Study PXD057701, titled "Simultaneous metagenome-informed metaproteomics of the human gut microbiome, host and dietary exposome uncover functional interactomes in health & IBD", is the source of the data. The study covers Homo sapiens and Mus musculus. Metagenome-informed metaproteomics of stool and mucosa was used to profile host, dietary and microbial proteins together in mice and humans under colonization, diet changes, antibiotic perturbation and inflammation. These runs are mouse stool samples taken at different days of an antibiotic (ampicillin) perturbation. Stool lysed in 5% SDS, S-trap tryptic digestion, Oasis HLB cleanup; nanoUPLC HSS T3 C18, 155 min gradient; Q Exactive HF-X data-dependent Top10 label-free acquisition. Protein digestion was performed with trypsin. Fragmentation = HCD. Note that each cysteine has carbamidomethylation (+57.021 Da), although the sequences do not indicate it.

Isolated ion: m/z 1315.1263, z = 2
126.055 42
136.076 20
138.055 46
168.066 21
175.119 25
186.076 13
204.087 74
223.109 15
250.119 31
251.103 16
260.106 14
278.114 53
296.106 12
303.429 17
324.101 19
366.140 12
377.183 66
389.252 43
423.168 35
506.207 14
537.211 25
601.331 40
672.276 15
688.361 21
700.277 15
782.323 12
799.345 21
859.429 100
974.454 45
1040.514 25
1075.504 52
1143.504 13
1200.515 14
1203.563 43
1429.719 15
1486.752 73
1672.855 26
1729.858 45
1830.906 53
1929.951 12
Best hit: NYVCYVTGWGLLQTN[+0.9840]GNSPDTLR
Est. probability: 99%
Could also be: none
Modified residues: deamidation on N15
Precursor mass error: +3.9 ppm
Explained intensity: 72%
Cleavages seen: 16 of 22
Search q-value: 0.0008
Species: Mus musculus
Order not shown by the fragments: N1-Y2, G8-W9, G16-N17, P19-D20, T21-L22
Explained peaks: y8 = 859.429, y14 = 1486.752, b3 = 377.183, y17 = 1830.906, b2 = 278.114, y10 = 1075.504, y16 = 1729.858, y9 = 974.454, y11 = 1203.563, y3 = 389.252, y5 = 601.331, internal-YVC = 423.168, a2 = 250.119, b4 = 537.211, y1 = 175.119, b6 = 799.345, y6 = 688.361, immonium Y = 136.076, internal-CY = 324.101, b5 = 700.277, y13 = 1429.719, b10 = 1200.515, b2-H2O = 260.106, b9 = 1143.504, b6-NH3 = 782.323, internal-CY-CO = 296.106